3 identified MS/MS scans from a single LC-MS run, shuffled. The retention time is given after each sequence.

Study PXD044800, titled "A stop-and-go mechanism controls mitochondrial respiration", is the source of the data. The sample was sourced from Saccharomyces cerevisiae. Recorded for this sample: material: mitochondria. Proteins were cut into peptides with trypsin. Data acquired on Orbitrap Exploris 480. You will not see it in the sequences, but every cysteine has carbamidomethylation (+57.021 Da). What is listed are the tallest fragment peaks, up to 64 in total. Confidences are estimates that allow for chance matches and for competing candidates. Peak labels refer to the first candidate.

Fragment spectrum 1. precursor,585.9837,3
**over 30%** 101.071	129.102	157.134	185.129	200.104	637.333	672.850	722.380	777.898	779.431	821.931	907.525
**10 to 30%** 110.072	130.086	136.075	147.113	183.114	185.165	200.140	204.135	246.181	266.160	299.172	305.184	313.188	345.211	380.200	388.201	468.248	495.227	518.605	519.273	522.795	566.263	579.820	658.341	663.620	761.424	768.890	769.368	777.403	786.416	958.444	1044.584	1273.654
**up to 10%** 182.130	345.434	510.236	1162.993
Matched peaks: 147.11 [y1+], 204.14 [y2+], 305.18 [y3+], 468.25 [y4+], 779.43 [y7+], 907.53 [y8+], 1044.58 [y9+], 522.80 [y9++], 579.82 [y10++], 1273.65 [y11+], 637.33 [y11++], 672.85 [y12++], 722.38 [y13++], 786.42 [y14++], 821.93 [y15++], 185.13 [b2+], 313.19 [b3+], 129.10 [y1-H2O+], 130.09 [y1-NH3+], 761.42 [y7-H2O+], 777.40 [y14-H2O++], 777.90 [y14-NH3++], 157.13 [a2+], 200.10 [int(AQ)], 266.16 [int(HK)], 299.17 [int(AQV)], 101.07 [imm(Q)], 110.07 [imm(H)], 136.08 [imm(Y)]
Peptide: IAQVAN(deam)NHKPLTYTGK - 85%; alternatively IAQVANN(deam)HKPLTYTGK - 15%
Recorded at 56.4 min

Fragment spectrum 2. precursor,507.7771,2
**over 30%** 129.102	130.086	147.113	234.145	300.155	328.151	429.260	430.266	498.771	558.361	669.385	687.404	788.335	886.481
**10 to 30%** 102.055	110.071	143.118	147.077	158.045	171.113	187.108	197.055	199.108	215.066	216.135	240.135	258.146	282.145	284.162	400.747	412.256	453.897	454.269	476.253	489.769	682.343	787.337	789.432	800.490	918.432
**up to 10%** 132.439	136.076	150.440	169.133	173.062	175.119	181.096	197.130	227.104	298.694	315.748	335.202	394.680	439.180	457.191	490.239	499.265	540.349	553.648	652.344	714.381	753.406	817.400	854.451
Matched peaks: 147.11 [y1+], 234.15 [y2+], 430.27 [y4+], 558.36 [y5+], 687.40 [y6+], 800.49 [y7+], 400.75 [y7++], 429.26 [y8++], 158.05 [b1+], 215.07 [b2+], 328.15 [b3+], 457.19 [b4+], 682.34 [b6+], 129.10 [y1-H2O+], 130.09 [y1-NH3+], 216.14 [y2-H2O+], 412.26 [y4-H2O+], 540.35 [y5-H2O+], 335.20 [y6-H2O++], 197.06 [b2-H2O+], 439.18 [b4-H2O+], 300.16 [a3+], 498.77 [parent-H2O++], 499.27 [parent-NH3++], 143.12 [int(GL-CO)], 169.13 [int(PV-CO)], 171.11 [int(GL)], 187.11 [int(VS)], 197.13 [int(PV)], 240.14 [int(EK-H2O)], 258.15 [int(EK)], 284.16 [int(PVS)], 454.27 [int(EKPV)], 102.06 [imm(E)]
Peptide: (fo)-EGLEKPVSK - 90%
Recorded at 45.2 min

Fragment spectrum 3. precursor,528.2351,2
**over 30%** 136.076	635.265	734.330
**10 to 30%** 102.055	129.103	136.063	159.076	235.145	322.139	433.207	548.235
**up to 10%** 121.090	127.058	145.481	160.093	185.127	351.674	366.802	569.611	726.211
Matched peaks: 433.21 [y3+], 548.24 [y4+], 635.27 [y5+], 734.33 [y6+], 159.08 [b2+], 322.14 [b3+], 102.06 [imm(E)], 136.08 [imm(Y)]
Peptide: TGYVSN(deam)EER - 99%
Recorded at 37.0 min